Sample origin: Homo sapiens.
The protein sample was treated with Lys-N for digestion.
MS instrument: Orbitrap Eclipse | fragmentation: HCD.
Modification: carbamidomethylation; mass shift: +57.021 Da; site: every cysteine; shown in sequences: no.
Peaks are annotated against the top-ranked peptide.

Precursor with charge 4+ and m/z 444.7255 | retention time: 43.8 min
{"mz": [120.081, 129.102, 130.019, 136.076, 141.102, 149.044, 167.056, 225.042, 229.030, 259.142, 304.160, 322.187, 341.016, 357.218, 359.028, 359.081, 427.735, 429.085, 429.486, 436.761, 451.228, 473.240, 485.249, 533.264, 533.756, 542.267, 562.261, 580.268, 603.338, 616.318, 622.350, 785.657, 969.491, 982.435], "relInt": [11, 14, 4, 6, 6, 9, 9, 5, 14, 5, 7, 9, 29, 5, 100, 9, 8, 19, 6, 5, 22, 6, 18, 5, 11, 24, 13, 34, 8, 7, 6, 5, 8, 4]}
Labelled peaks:
322.187	y2
451.228	y3
580.268	y4
427.735	b8^2+
969.491	b9
485.249	b9^2+
542.267	b10^2+
562.261	y4-H2O
259.142	b2-NH3
533.264	b10-H2O^2+
533.756	b10-NH3^2+
120.081	immonium F
Call: KFRNPPGGDNLEERF
ID confidence: 90%
Also possible: none in contention
Modifications: none | Chemical formula: C78H118N24O24 | Calculated mass: 1774.8751 Da | Precursor mass error: -1.2 ppm | Matched intensity: 37% | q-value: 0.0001 | Protein: Cell cycle control protein 50A (TMEM30A, Q9NV96) | Organism: Homo sapiens